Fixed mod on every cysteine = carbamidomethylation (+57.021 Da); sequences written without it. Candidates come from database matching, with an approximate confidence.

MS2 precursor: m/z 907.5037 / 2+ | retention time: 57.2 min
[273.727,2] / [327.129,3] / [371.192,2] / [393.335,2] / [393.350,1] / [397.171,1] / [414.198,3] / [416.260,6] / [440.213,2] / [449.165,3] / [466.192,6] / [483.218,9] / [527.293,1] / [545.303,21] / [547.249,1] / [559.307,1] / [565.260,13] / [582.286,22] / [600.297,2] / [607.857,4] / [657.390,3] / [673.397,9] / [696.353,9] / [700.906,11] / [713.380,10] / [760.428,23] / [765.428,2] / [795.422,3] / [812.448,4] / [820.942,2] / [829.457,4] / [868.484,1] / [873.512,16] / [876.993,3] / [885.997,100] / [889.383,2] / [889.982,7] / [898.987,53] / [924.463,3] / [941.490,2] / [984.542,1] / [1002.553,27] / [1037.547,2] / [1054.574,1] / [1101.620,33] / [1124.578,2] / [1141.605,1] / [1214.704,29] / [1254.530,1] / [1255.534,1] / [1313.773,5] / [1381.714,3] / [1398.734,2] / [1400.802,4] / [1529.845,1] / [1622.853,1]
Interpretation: [+43.0058]-LQESVIVEISKEQIR
Confidence: 0.75
Other candidates: none in contention
Observed mass: 1812.993 Da
Explained peaks: 416.260: y3 | 545.303: y4 | 673.397: y5 | 760.428: y6 | 873.512: y7 | 1002.553: y8 | 1101.620: y9 | 1214.704: y10 | 607.857: y10 2+ | 1313.773: y11 | 657.390: y11 2+ | 1400.802: y12 | 700.906: y12 2+ | 1529.845: y13 | 765.428: y13 2+ | 829.457: y14 2+ | 414.198: b3 | 600.297: b5 | 713.380: b6 | 812.448: b7 | 941.490: b8 | 1054.574: b9 | 1141.605: b10 | 1398.734: b12 | 527.293: y4-H2O | 984.542: y8-H2O | 820.942: y14-NH3 2+ | 397.171: b3-NH3 | 483.218: b4-H2O | 582.286: b5-H2O | 696.353: b6-NH3 | 795.422: b7-NH3 | 924.463: b8-NH3 | 1037.547: b9-NH3 | 1124.578: b10-NH3 | 1381.714: b12-NH3 | 1622.853: b14-NH3 | 898.987: parent-NH3 2+ | 371.192: int EQI

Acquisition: The protein sample was treated with trypsin for digestion. Fragment spectra were generated by CID and measured on LTQ Orbitrap.